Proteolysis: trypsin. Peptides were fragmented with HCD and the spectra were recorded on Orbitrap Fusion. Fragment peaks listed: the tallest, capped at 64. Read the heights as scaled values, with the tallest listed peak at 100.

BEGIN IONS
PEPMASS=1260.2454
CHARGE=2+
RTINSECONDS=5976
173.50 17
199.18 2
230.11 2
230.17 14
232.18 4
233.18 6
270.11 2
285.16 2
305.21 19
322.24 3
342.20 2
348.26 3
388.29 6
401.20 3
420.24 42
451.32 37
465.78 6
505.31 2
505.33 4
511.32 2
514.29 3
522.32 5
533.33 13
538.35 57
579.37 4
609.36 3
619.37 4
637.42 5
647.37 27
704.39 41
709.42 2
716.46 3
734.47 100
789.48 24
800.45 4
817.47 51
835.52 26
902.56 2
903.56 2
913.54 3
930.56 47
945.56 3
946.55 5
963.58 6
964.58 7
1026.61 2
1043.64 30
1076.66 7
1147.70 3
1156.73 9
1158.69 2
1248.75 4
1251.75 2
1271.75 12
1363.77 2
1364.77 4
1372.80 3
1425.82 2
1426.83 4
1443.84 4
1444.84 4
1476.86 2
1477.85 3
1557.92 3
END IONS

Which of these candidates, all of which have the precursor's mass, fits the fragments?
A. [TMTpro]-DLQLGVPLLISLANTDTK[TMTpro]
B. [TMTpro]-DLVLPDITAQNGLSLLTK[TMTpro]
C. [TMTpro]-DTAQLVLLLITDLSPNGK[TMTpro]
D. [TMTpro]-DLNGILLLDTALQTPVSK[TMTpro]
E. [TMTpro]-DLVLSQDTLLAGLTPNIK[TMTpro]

Option D. Series b and y, matched ions: 4 for A, 3 for B, 4 for C, 22 for D and 3 for E.

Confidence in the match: near certain
Fragment annotation: 734.47 -> y4, 538.35 -> y2, 817.47 -> b5, 930.56 -> b6, 420.24 -> b1, 704.39 -> b4, 451.32 -> y1, 1043.64 -> b7, 647.37 -> b3, 835.52 -> y5, 789.48 -> a5, 305.21 -> tag ion, 533.33 -> b2, 1271.75 -> b9, 1156.73 -> b8, 1076.66 -> y7, 964.58 -> y6 iso1, 963.58 -> y6, 946.55 -> y6-NH3, 637.42 -> y3, 1444.84 -> b11 iso1, 619.37 -> a3, 1248.75 -> y9, 1443.84 -> b11, 505.33 -> a2, 800.45 -> b5-NH3, 1147.70 -> y8, 1372.80 -> b10, 716.46 -> y4-H2O, 1477.85 -> y11 iso1, 401.20 -> internal-LDTA, 945.56 -> y6-H2O, 1476.86 -> y11, 903.56 -> a6 iso1, 1026.61 -> b7-NH3, 285.16 -> internal-LNG, 230.11 -> internal-QT, 342.20 -> internal-LLD, 902.56 -> a6, 1363.77 -> y10, 1425.82 -> b11-H2O